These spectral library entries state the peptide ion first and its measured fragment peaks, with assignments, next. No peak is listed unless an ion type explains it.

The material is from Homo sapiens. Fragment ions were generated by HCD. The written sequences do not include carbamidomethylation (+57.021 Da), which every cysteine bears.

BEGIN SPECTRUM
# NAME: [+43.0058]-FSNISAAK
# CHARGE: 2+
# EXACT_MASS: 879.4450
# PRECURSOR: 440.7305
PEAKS
115.0869(2%) (internal-AA-CO)
120.0811(100%) (imm. F)
129.1024(10%) (y1-H2O)
130.0865(3%) (y1-NH3)
143.0817(2%) (internal-AA)
147.1128(9%) (y1)
163.0866(56%) (a1)
191.0816(16%) (b1)
200.1395(4%) (y2-H2O)
201.1234(2%) (y2-NH3)
202.0822(3%) (internal-SN)
218.1500(7%) (y2)
228.1344(3%) (internal-NI)
278.1138(2%) (b2)
289.1871(7%) (y3)
315.1660(2%) (internal-SNI)
374.1461(2%) (b3-H2O)
376.2192(21%) (y4)
489.3035(10%) (y5)
586.3199(3%) (y6-NH3)
603.3466(18%) (y6)
672.3697(3%) (y7-H2O)
673.3523(4%) (y7-NH3)
690.3783(50%) (y7)
END SPECTRUM
P(correct): 99%

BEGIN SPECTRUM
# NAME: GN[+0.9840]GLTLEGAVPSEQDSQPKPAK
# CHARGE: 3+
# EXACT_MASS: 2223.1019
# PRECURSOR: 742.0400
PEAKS
129.1032(20%) (y1-H2O)
147.1136(10%) (y1)
230.0785(7%) (b3)
258.1098(10%) (internal-EGA)
315.2046(35%) (y3)
357.1790(6%) (internal-EGAV)
426.1992(8%) (b5-H2O)
540.3527(33%) (y5)
557.2219(17%) (internal-PSEQD)
607.8022(7%) (y11^2)
647.3317(7%) (y12-H2O^2)
656.3365(100%) (y12^2)
705.8629(10%) (y13^2)
706.3683(16%) (y13^2 isotope)
725.3569(6%) (b8-H2O)
755.4461(15%) (y7)
769.8965(29%) (y15^2)
770.3917(32%) (y15^2 isotope)
814.3932(8%) (b9)
825.4184(9%) (y16-H2O^2)
870.4828(8%) (y8)
941.4872(17%) (y18^2)
1214.6058(6%) (y11)
1293.6564(7%) (y12-H2O)
1311.6669(72%) (y12)
END SPECTRUM
P(correct): 99%

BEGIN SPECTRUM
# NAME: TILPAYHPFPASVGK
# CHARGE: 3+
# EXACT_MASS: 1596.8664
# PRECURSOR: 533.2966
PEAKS
110.0718(18%) (imm. H)
120.0812(22%) (imm. F)
129.1027(16%) (y1-H2O)
130.0869(5%) (y1-NH3)
136.0760(41%) (imm. Y)
141.1025(2%) (internal-PA-CO)
147.1129(14%) (y1)
169.0974(5%) (internal-PA)
186.1234(4%) (y2-H2O)
187.1445(100%) (a2)
197.1298(2%) (b2-H2O)
204.1348(15%) (y2)
215.1395(45%) (b2)
235.1184(2%) (internal-HP)
245.1288(3%) (internal-PF)
273.1349(5%) (internal-YH-CO)
282.1807(3%) (internal-LPA)
301.1301(4%) (internal-YH)
303.2067(3%) (y3)
332.1604(9%) (internal-PAY)
390.2385(3%) (y4)
424.2253(3%) (y12^3)
461.2563(3%) (y9-H2O^2)
469.2211(11%) (internal-PAYH)
558.3251(20%) (y6)
635.8316(27%) (y12^2)
692.3771(10%) (y13^2)
705.3931(4%) (y7)
802.4482(41%) (y8)
939.5150(4%) (y9)
END SPECTRUM
P(correct): 99%

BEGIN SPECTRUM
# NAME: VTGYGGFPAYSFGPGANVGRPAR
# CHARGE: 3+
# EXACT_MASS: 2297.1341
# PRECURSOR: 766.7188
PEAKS
120.0804(6%) (imm. F)
136.0756(25%) (imm. Y)
141.1019(5%) (internal-PA-CO)
159.0765(3%) (internal-TG)
169.0966(8%) (internal-PA)
173.1284(24%) (a2)
175.1191(10%) (y1)
183.1126(8%) (b2-H2O)
201.1233(19%) (b2)
226.1186(9%) (internal-PGA)
240.1341(22%) (b3-H2O)
258.1445(5%) (b3)
278.1133(9%) (internal-GYG)
332.1596(7%) (internal-PAY)
335.1348(5%) (internal-GYGG)
343.2080(13%) (y3)
425.1823(4%) (internal-YGGF)
497.7780(4%) (y10^2)
526.2926(8%) (y11^2)
539.3022(4%) (y5-NH3)
599.8235(6%) (y12^2)
643.3408(9%) (y13^2)
643.8444(11%) (y13^2 isotope)
724.8731(15%) (y14^2)
752.4100(4%) (y7-NH3)
760.3927(14%) (y15^2)
800.4108(9%) (y16-NH3^2)
808.9173(100%) (y16^2)
882.4505(7%) (y17^2)
910.9675(10%) (y18^2)
939.4728(39%) (y19^2)
1021.0064(9%) (y20^2)
1034.5453(11%) (y11-NH3)
1049.5159(29%) (y21^2)
1051.5656(5%) (y11)
1100.0383(8%) (y22^2)
1100.5403(12%) (y22^2 isotope)
1268.6490(7%) (y13-NH3)
END SPECTRUM
P(correct): 99%